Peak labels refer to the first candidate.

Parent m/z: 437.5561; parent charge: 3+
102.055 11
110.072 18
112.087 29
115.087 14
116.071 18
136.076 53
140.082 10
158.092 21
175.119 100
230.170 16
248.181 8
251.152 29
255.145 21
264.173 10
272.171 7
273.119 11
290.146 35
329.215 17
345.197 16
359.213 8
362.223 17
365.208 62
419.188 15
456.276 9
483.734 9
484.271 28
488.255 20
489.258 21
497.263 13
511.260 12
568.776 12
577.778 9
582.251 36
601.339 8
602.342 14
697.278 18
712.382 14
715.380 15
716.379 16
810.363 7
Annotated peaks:
- y1, 175.119
- b4²⁺, 365.208
- imm. Y, 136.076
- y4, 582.251
- y2, 290.146
- b2²⁺, 251.152
- imm. R-NH3, 112.087
- b2-NH3, 484.271
- y1-NH3, 158.092
- y5, 697.278
- b1, 345.197
- cleaved tag, 230.170
- y3, 419.188
- b4-NH3, 712.382
- b7²⁺, 568.776
- b6²⁺, 511.260
- imm. E, 102.055
- y2-NH3, 273.119
- y7²⁺, 483.734
- y6, 810.363
Match: [+229.1629]-DRLDYEDR, 0.99
Mods: a TMT 6/10/11-plex tag on the N-terminus
Mass error: -0.0 ppm
Explained intensity: 66%
Bond coverage: 7 of 7
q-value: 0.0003
Protein's organism: Mus musculus
Measured neutral mass: 1309.646 Da
Stretches of unproven order: none

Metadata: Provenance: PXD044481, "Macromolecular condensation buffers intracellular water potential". Sample organism: Mus musculus. Experimental condition: material: primary lung fibroblasts; tmt channels: control, hypoosmotic, hyperosmotic, low temperature, high temperature (duplicates) mixed in one run. Peptides were generated by digestion with trypsin. For these measurements the instrument was Q Exactive and fragmentation was done by HCD.